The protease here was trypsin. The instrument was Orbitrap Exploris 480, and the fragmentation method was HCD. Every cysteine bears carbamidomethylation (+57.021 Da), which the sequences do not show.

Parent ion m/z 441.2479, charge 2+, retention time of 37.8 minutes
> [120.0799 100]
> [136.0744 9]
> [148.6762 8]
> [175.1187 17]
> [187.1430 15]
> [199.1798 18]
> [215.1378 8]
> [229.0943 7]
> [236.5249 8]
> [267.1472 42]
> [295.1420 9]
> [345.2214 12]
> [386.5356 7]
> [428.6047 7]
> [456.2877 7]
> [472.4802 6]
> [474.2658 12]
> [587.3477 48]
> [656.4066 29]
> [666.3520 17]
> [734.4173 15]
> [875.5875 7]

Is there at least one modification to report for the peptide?
The answer is no.

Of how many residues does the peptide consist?
The peptide has 7 residues.

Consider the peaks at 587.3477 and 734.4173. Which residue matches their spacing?
The spacing of 147.0696 matches phenylalanine (F), whose residue mass is 147.0684.

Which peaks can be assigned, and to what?
mz,ion
120.0799,imm F
175.1187,y1+
267.1472,a2+
295.1420,b2+
345.2214,y3+
474.2658,y4+
587.3477,y5+
734.4173,y6+

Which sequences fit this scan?
FFLEVAR - very strong, 99%